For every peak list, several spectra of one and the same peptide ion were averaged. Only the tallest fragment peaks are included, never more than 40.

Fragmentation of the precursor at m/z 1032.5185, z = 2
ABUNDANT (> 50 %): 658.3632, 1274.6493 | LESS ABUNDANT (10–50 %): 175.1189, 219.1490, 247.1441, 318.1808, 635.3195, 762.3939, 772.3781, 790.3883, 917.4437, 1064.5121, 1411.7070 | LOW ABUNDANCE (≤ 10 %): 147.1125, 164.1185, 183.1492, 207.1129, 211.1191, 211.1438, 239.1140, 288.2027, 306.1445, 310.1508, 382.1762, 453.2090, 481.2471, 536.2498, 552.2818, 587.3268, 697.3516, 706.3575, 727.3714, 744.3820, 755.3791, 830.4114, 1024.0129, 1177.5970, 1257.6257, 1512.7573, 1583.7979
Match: VFAYATHPIFSGN[+0.9840]AANNLR - very high
PTMs: deamidation on N13
Monoisotopic mass: 2063.0225 Da
Bonds covered: 14 of 18
Protein's organism: Escherichia coli
Fragment matches:
y12	1274.6493
y6	658.3632
b3	318.1808
b2	247.1441
y1	175.1189
b7	790.3883
y10	1064.5121
a7	762.3939
b7-18	772.3781
y13	1411.7070
y9	917.4437
b6-18	635.3195
a2	219.1490
y13-18(2+)	697.3516
p-17(2+)	1024.0129
y14	1512.7573
y13(2+)	706.3575
y8	830.4114
y11	1177.5970
y2	288.2027
int. TH	239.1140
int. PI-28	183.1492
y12-17	1257.6257
int. FAY	382.1762
y15	1583.7979
int. PI	211.1438
int. FAYA	453.2090
b4	481.2471
int. ATH	310.1508
int. AYA	306.1445
b5	552.2818
y5	587.3268
int. TH-28	211.1191

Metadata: The analysed material came from Escherichia coli. The experiment used HCD for fragmentation.